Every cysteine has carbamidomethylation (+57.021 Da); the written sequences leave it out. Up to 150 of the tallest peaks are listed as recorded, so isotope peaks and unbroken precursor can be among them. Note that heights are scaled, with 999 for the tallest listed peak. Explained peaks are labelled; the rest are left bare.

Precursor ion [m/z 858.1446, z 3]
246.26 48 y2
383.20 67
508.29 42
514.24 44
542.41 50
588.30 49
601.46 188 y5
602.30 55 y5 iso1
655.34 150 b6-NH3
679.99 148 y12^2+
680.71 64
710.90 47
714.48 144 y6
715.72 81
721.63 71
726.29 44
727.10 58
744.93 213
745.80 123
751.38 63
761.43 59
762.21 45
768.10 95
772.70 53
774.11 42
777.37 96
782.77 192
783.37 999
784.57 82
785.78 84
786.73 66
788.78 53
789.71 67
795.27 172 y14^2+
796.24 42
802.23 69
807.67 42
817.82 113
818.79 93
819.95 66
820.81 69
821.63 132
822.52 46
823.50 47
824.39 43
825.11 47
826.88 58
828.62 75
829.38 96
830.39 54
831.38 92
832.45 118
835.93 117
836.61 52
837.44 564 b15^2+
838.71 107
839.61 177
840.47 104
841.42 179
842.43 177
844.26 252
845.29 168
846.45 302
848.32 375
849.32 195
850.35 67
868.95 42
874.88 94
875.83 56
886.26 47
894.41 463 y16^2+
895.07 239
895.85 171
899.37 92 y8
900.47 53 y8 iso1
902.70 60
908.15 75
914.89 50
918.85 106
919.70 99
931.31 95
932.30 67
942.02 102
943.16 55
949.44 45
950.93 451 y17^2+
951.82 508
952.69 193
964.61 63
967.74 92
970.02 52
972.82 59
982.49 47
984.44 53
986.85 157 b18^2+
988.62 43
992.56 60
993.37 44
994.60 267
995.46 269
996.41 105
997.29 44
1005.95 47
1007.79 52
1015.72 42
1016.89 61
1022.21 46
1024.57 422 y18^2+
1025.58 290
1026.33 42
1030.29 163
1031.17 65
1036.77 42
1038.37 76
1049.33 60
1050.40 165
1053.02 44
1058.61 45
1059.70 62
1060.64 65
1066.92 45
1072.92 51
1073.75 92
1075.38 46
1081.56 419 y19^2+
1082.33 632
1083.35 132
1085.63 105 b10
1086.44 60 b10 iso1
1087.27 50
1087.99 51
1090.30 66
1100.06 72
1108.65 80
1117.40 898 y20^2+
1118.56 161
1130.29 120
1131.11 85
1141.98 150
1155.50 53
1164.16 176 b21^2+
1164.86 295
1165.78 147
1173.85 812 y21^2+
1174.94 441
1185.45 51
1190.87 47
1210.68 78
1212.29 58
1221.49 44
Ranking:
1. ILLANFLAQTEALM(+15.99)KGKLPEEAR, probability 0.99
Modifications: oxidation on M14; Molecular formula: C115H194N30O34S; Calculated monoisotopic mass: 2571.4094 Da; Mass error: +1.0 ppm; Share of listed intensity explained: 28%; Cleavages seen: 13 of 22; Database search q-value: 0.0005; Neutral mass: 2571.412 Da; Order not shown by the fragments: A8-Q9, A12-K15, G16-K17, P19-E21, A22-R23

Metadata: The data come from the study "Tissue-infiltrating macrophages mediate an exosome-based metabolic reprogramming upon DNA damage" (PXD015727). The analysed material came from Mus musculus. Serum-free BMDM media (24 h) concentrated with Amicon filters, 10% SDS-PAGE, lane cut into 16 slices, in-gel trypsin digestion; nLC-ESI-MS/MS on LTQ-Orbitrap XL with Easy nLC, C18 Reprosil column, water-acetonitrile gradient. Conditions of this sample: run type: fraction series; material: bone marrow-derived macrophage conditioned medium; medium: serum-free medium; time: 24 hours culture; extract: SDS-PAGE gel slices, in-gel trypsin digest. The proteins underwent trypsin digestion. Fragment m/z values are accurate only to about 0.5.